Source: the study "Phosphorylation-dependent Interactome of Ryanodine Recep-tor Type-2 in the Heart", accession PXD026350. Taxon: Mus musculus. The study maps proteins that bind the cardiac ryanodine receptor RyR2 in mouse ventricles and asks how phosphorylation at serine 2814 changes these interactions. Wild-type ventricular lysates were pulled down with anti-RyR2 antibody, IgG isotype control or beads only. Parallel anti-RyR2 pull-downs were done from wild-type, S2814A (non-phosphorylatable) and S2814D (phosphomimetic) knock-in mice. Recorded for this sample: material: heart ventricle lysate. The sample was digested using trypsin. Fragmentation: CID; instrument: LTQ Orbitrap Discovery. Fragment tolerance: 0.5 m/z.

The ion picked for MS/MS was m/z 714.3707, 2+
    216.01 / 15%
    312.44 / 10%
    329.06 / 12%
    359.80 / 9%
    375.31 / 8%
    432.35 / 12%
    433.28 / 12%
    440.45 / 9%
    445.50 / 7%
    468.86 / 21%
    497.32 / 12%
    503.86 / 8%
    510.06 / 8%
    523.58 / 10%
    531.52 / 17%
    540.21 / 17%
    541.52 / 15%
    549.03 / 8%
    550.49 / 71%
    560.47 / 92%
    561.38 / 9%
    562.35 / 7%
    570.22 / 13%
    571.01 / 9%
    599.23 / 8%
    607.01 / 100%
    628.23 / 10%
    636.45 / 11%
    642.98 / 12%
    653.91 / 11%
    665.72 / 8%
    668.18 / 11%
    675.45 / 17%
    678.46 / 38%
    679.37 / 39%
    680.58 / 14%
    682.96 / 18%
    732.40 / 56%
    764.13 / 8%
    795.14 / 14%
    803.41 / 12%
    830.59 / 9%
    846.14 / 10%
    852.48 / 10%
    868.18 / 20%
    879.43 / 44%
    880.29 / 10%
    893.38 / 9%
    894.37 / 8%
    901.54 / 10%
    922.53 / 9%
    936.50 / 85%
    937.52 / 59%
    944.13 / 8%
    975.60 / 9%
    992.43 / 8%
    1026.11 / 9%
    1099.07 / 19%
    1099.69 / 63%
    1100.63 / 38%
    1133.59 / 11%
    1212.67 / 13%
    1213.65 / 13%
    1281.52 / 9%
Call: (+57.02)-SAIYGFGDKGSLR (toss-up, 60%)
Observed mass: 1426.727 Da
Annotated peaks: y11++ (607.01); y5 (560.47); y9 (936.50); y10++ (550.49); y10 (1099.69); y9 isotope (937.52); y7 (732.40); y8 (879.43); y10 isotope (1100.63); b6-H2O (678.46); y9++ (468.86); y6 (675.45); b2 (216.01); y11 (1212.67); y11 isotope (1213.65); b3 (329.06); y4 (432.35); y8 isotope (880.29); y8++ (440.45); y5 isotope (561.38); y3 (375.31); b5 (549.03)